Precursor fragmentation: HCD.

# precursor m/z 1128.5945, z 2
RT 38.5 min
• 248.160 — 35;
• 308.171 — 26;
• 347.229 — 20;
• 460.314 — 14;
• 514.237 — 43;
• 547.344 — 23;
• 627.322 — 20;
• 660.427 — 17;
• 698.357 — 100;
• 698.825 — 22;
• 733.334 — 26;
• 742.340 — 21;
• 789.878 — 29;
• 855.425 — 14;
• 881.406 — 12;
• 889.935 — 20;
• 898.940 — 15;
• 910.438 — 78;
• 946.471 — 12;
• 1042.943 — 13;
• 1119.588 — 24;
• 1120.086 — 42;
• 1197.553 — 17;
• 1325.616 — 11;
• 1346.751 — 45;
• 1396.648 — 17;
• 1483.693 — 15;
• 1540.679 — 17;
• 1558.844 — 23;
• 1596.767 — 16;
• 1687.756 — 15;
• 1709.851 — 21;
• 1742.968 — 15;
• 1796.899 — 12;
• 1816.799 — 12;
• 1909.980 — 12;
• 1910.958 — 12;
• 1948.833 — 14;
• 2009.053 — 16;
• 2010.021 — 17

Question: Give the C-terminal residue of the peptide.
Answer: Lysine, i.e. K.

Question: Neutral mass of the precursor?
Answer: 2255.174 Da, i.e. (m/z − 1.00728) × 2.

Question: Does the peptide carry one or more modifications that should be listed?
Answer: Yes, record deamidation on N8.

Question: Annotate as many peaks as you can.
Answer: 248.16 y2, 347.23 y3, 460.31 y4, 547.34 y5, 660.43 y6, 1346.75 y13, 1558.84 y15, 1742.97 y17, 514.24 b4, 627.32 b5, 698.36 b6, 910.44 b8, 1197.55 b11, 1325.62 b12, 1396.65 b13, 698.83 b13(2+), 1483.69 b14, 742.34 b14(2+), 1596.77 b15, 1709.85 b16, 855.43 b16(2+), 1796.90 b17, 898.94 b17(2+), 1909.98 b18, 2009.05 b19, 733.33 b14-H2O(2+), 789.88 b15-H2O(2+), 889.94 b17-H2O(2+), 946.47 b18-H2O(2+), 1119.59 precursor-H2O(2+), 1120.09 precursor-NH3(2+)

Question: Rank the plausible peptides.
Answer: RNQDLAPN[Deamidated]SAEQASILSLVTK (99%)

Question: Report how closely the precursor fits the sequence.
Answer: The m/z calculates to 1128.5951, so the error is -0.6 ppm.

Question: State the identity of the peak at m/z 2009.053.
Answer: At m/z 2009.053: b19, corresponding to the first 19 residues (RNQDLAPNSAEQASILSLV), charge 1+.

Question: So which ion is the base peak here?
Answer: The peak at m/z 698.357 is b6: the first 6 residues (RNQDLA), charge 1+.

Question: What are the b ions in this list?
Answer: b4, b5, b6, b8, b11, b12, b13, b14, b15, b16, b17, b18 and b19.